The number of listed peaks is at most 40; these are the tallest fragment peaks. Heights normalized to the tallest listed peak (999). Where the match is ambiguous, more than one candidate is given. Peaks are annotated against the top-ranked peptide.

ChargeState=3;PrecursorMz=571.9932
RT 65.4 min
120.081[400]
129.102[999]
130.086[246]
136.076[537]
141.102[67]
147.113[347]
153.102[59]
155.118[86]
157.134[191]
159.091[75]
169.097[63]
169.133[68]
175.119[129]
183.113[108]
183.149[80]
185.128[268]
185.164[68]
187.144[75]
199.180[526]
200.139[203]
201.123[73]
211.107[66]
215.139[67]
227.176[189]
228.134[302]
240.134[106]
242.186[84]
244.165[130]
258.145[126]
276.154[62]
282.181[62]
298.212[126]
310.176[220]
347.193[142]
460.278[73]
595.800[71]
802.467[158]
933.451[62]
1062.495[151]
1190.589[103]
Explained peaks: 147.113 = y1 | 276.154 = y2 | 347.193 = y3 | 460.278 = y4 | 933.451 = y8 | 1062.495 = y9 | 1190.589 = y10 | 595.800 = y10++ | 227.176 = b2 | 298.212 = b3 | 129.102 = y1-H2O | 130.086 = y1-NH3 | 258.145 = y2-H2O | 199.180 = a2
Top candidate: ILALIKEETNEIAEK
Certainty: firm, 99%
Modifications: none
Chemical formula: C76H132N18O26
Theoretical neutral mass: 1712.9560 Da
Precursor mass error: +1.0 ppm
Bonds covered: 9 of 14
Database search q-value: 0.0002
Organism: Treponema denticola
Observed mass: 1712.958 Da

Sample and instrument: The sample was prepared from Treponema denticola ATCC 35405. Recorded for this sample: strain: ATCC 35405. Digestion of the proteins employed trypsin. The spectra were recorded on Q Exactive.